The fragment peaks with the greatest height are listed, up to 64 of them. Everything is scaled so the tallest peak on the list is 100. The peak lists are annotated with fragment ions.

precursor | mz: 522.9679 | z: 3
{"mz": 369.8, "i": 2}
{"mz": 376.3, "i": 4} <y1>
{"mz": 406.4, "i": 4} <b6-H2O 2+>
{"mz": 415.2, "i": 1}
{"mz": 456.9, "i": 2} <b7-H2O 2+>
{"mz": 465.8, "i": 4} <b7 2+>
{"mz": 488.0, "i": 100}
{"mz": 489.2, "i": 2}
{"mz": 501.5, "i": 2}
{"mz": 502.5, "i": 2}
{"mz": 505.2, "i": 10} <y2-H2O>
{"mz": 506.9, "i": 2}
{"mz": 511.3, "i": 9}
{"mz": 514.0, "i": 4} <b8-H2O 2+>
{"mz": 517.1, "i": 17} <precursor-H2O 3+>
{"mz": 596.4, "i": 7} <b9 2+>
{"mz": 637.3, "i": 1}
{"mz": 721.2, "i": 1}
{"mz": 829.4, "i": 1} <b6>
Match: [+229.1629]-LENATATNFK[+229.1629], probability 90%
Theoretical neutral mass: 1565.8819 Da
Backbone bonds with an ion: 3 of 9
Source protein: Testis-expressed protein 10 (Tex10, Q3URQ0)
Taxon: Mus musculus
Order not shown by the fragments: L1-A6, N8-F9

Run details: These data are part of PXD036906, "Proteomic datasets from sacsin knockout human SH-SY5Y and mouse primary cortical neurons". Species: Mus musculus. Cleavage enzyme: trypsin. Fragmented by CID. Fragment tolerance: 0.5 m/z.